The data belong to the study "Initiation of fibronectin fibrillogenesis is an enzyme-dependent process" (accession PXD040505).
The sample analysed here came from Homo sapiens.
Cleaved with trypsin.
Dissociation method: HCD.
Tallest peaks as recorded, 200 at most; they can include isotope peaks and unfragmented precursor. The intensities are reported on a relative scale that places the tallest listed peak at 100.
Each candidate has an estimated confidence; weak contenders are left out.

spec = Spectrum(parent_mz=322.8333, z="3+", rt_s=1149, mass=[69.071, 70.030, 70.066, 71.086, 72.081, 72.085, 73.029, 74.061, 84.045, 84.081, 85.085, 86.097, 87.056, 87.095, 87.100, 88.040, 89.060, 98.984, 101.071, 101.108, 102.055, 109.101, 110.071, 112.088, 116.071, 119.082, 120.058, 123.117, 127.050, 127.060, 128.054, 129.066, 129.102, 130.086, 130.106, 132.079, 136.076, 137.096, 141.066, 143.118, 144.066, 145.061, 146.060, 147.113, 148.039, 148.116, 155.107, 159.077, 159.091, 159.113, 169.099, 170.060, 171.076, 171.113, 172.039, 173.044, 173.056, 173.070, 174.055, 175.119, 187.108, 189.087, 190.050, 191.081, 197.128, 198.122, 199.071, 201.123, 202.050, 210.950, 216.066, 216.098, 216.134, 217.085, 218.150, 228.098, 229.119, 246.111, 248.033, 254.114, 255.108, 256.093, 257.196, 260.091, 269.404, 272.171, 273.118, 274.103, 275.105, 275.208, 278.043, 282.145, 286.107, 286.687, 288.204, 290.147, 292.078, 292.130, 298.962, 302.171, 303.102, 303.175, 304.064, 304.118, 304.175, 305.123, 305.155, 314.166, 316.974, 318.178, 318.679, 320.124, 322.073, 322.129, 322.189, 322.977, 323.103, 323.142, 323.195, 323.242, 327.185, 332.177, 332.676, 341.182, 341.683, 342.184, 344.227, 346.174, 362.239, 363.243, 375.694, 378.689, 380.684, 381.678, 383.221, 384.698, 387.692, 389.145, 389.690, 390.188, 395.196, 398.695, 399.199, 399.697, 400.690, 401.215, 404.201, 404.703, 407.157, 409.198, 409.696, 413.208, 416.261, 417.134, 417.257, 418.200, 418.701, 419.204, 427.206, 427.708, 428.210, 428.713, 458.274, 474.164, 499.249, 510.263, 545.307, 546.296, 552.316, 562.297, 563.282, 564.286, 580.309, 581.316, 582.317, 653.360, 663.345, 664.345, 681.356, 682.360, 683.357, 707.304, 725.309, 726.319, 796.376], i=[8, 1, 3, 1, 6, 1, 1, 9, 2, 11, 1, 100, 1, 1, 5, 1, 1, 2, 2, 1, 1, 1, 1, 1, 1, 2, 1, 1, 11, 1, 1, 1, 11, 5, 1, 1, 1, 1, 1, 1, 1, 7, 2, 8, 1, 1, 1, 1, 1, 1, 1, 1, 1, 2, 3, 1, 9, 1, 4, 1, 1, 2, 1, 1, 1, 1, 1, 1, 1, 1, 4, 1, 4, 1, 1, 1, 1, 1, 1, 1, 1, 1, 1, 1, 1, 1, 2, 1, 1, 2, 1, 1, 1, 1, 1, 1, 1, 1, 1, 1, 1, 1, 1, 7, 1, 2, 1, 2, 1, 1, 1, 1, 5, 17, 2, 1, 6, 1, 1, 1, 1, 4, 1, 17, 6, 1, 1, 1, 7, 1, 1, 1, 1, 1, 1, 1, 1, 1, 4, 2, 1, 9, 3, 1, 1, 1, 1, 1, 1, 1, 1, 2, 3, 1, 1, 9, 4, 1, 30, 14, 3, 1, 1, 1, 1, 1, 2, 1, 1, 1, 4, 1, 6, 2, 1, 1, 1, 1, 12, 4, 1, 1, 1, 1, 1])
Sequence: IGDTW[Dioxidation]SKK
Probability correct: 0.90
Calculated monoisotopic mass: 965.4818 Da
Mass error: -3.9 ppm
Intensity explained: 68%
Bond coverage: 7 of 7
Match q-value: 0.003
Protein: Fibronectin (FN1, P02751)
Organism: Homo sapiens
Measured neutral mass: 965.478 Da
Order not shown by the fragments: none
Fragment ions:
86.10 L/I immonium
427.21 y7^2
341.18 y5^2
427.71 y7^2 13C
681.36 y5
129.10 y1-H2O
84.08 K-NH3 immonium
173.06 internal-GD
398.70 y6^2
74.06 y1^2
418.20 y7-H2O^2
147.11 y1
145.06 internal-GD-CO
362.24 y3
341.68 y5^2 13C
580.31 y4
87.10 L/I immonium 13C
130.09 y1-NH3
418.70 y7-H2O^2 13C
682.36 y5 13C
332.18 y5-H2O^2
563.28 y4-NH3
389.69 y6-H2O^2
216.13 internal-SK
399.20 y6^2 13C
428.21 y7^2 13C2
581.32 y4 13C
171.11 b2
390.19 y6-H2O^2 13C
275.21 y2
88.04 D immonium
143.12 a2
320.12 internal-TW[Dioxidation]
274.10 internal-GDT
564.29 y4-NH3 13C
407.16 internal-TW[Dioxidation]S
344.23 y3-H2O
282.15 y4-NH3^2
663.35 y5-H2O
256.09 internal-GDT-H2O
332.68 y5-H2O^2 13C
419.20 y7-H2O^2 13C2
363.24 y3 13C
562.30 y4-H2O
664.35 y5-H2O 13C
342.18 y5^2 13C2
683.36 y5 13C2
292.13 internal-TW[Dioxidation]-CO
399.70 y6^2 13C2
257.20 y2-H2O
130.11 y1-H2O 13C
85.09 K-NH3 immonium 13C
101.11 K immonium
796.38 y6
159.09 W immonium
428.71 y7^2 13C3
389.15 internal-TW[Dioxidation]S-H2O
275.11 internal-GDT 13C
198.12 internal-SK-H2O
582.32 y4 13C2
148.12 y1 13C